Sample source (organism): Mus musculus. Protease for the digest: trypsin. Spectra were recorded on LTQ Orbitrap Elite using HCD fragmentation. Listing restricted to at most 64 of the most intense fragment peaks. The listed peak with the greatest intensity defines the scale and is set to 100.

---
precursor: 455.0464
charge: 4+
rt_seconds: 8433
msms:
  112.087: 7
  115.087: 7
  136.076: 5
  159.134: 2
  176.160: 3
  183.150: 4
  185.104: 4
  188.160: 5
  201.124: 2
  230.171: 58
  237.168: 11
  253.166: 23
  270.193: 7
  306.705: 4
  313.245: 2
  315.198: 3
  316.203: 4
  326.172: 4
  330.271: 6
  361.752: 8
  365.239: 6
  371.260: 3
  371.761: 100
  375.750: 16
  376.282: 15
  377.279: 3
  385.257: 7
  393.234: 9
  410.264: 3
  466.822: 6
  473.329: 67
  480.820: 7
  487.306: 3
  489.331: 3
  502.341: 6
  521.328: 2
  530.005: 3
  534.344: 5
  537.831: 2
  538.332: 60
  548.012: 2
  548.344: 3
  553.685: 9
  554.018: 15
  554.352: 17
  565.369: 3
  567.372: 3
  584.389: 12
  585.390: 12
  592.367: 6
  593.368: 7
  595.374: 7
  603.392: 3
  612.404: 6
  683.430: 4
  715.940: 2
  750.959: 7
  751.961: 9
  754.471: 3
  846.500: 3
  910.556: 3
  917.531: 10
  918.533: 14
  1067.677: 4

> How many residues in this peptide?
The peptide is 9 residues long.

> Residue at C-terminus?
Lysine, written K.

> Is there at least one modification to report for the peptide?
Yes. Reportable: a TMT 6/10/11-plex tag on the N-terminus, a TMT 6/10/11-plex tag on K2 and a TMT 6/10/11-plex tag on K9.

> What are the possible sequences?
[TMT6plex]-YK[TMT6plex]PLDLRPK[TMT6plex] (prob. 99%)

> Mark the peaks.
| m/z | ion |
|---|---|
| 112.087 | imm. R-NH3 |
| 136.076 | imm. Y |
| 230.171 | intact tag |
| 237.168 | y2++ |
| 270.193 | internal LR |
| 306.705 | y3-NH3++ |
| 326.172 | internal PLD |
| 365.239 | a1 |
| 371.761 | y4++ |
| 375.750 | b2++ |
| 393.234 | b1 |
| 473.329 | y2 |
| 480.820 | b4++ |
| 534.344 | y7++ |
| 538.332 | b5++ |
| 612.404 | y3-NH3 |
| 683.430 | internal K[TMT6plex]PLD |
| 1067.677 | y7 |

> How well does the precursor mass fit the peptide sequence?
The computed m/z is 455.0459; the error is therefore +1.2 ppm.

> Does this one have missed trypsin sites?
It has none.

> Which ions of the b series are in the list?
b1, b2, b4 and b5.